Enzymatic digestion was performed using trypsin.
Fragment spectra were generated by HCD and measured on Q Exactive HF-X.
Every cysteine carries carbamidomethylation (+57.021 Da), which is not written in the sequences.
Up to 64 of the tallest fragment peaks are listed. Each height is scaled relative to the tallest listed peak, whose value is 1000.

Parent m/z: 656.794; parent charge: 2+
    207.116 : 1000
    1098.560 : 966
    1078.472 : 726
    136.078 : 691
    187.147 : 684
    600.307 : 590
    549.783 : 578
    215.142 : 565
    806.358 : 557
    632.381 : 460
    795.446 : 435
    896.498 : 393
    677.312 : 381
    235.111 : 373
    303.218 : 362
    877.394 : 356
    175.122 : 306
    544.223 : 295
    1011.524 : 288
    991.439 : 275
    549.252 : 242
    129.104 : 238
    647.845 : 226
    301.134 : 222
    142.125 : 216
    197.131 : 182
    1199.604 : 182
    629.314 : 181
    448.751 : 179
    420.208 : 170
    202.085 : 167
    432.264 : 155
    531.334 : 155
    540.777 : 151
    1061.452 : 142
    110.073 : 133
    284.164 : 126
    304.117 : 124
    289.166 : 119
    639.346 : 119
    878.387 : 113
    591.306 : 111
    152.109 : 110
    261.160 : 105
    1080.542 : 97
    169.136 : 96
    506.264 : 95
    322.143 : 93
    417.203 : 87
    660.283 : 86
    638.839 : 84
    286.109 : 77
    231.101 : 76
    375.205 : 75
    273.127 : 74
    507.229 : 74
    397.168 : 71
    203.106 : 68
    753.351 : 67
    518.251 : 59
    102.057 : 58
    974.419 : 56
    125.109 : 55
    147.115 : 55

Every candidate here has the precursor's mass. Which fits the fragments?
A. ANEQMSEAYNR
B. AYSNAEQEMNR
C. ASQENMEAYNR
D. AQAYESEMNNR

Choose B, AYSNAEQEMNR. Matching the b and y ions to the spectrum gives 2 for A, 12 for B, 2 for C and 2 for D.

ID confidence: 99%
Fragment assignments: y1 = 175.122, y2 = 289.166, y3 = 420.208, y4 = 549.252, y5 = 677.312, y6 = 806.358, y7 = 877.394, y8 = 991.439, y9 = 1078.472, b2 = 235.111, b3 = 322.143, b5 = 507.229, y5-NH3 = 660.283, y8-NH3 = 974.419, y9-NH3 = 1061.452, a2 = 207.116, E immonium = 102.057, Y immonium = 136.078
Probable co-eluting peptide: LTSDTYTVEKR [z=2] - b2 = 215.142, y2 = 303.218, b4 = 417.203, y3 = 432.264, b5 = 518.251, y4 = 531.334, y5 = 632.381, y6 = 795.446, y7 = 896.498, y8 = 1011.524, y9 = 1098.560, y10 = 1199.604